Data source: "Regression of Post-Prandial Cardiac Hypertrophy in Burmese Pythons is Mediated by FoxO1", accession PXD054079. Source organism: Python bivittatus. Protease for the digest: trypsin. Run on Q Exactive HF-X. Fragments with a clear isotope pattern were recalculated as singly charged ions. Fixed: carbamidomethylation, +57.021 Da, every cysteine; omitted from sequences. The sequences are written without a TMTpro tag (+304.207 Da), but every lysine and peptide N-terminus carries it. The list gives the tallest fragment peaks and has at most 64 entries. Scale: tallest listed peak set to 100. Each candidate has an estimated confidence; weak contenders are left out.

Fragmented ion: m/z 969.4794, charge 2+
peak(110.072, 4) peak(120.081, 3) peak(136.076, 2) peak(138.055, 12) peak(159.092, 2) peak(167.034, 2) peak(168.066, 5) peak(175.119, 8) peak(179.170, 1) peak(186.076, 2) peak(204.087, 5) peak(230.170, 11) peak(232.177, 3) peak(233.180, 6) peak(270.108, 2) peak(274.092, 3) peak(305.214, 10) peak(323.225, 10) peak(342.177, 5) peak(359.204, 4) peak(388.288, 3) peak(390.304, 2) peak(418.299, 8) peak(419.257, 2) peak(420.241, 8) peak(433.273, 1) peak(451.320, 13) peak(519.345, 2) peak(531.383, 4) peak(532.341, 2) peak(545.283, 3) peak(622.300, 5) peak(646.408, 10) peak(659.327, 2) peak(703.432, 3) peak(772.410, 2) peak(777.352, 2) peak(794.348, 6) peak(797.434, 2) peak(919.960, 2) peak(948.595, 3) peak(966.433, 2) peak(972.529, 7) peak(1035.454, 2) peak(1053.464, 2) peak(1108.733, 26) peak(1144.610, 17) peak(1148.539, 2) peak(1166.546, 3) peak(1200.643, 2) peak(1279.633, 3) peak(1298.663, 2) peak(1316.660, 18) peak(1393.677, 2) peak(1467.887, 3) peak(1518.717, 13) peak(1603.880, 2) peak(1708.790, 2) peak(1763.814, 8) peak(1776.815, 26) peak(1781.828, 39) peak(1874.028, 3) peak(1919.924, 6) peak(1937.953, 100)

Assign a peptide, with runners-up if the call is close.
DSDGDTASLINWPSR (confidence 99%)

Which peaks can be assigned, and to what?
159.092: immonium W, 175.119: y1, 305.214: cleaved tag, 342.177: y3-NH3, 359.204: y3, 420.241: b1, 545.283: y4, 622.300: b3, 659.327: y5, 772.410: y6, 794.348: b5, 966.433: b7, 972.529: y8, 1035.454: b8-H2O, 1053.464: b8, 1144.610: y10, 1148.539: b9-H2O, 1166.546: b9, 1279.633: b10, 1316.660: y12, 1393.677: b11, 1518.717: y14, 1937.953: precursor

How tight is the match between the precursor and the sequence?
Computed m/z 969.4798, giving -0.5 ppm error.

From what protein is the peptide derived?
Supervillin isoform X1 (SVIL, A0A9F5IXR4), residues 371 to 385.

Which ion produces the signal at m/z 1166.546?
m/z 1166.546 is identified as b9, representing the first 9 residues (DSDGDTASL), charge 1+.

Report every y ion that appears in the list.
y1, y3, y4, y5, y6, y8, y10, y12 and y14.